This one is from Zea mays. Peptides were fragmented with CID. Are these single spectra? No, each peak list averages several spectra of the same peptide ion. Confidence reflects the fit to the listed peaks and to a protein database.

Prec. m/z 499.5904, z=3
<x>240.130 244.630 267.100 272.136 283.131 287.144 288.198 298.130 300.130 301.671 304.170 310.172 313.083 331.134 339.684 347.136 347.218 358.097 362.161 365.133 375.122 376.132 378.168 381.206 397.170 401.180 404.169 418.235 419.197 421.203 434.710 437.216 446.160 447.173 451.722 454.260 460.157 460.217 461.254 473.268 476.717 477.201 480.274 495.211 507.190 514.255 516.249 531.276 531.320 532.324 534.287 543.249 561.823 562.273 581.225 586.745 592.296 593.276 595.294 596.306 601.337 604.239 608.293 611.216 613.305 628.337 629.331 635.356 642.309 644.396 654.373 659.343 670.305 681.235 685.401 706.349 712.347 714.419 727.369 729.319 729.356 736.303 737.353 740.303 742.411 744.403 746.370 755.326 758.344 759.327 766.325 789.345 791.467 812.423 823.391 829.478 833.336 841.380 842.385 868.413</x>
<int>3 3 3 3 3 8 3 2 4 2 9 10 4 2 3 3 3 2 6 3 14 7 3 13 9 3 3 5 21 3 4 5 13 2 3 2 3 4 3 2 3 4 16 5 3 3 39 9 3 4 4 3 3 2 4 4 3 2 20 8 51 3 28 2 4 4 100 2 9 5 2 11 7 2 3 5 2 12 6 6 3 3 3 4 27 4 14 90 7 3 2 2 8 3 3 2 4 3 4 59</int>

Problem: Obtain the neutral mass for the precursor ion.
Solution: The expression (m/z − 1.00728) × 3 evaluates to 1495.749 Da.

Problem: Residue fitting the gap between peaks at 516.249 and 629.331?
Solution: Gap 113.082: leucine or isoleucine (L/I), residue mass 113.084.

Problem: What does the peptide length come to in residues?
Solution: Its length is 12 residues.

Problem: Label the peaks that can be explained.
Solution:
internal-RD: 272.14
b2-NH3: 287.14
b2: 304.17
y2: 310.17
internal-C(cam)DV: 375.12
internal-C(cam)DV M+1: 376.13
y6++: 378.17
y3: 381.21
b3-H2O: 401.18
b3: 419.20
y7++: 434.71
internal-C(cam)DVA: 446.16
b7++: 451.72
y4: 480.27
b4: 516.25
y5: 595.29
y5 M+1: 596.31
a5: 601.34
b5: 629.33
a6: 714.42
b6: 742.41
y6: 755.33
y7: 868.41

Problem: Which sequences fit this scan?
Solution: {"FRDPIIC(cam)DVAYK": 0.99}

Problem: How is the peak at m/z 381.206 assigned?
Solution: For m/z 381.206, the assignment is y3: the last 3 residues (AYK), charge 1+.

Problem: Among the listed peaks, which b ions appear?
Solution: b2, b3, b4, b5, b6 and b7.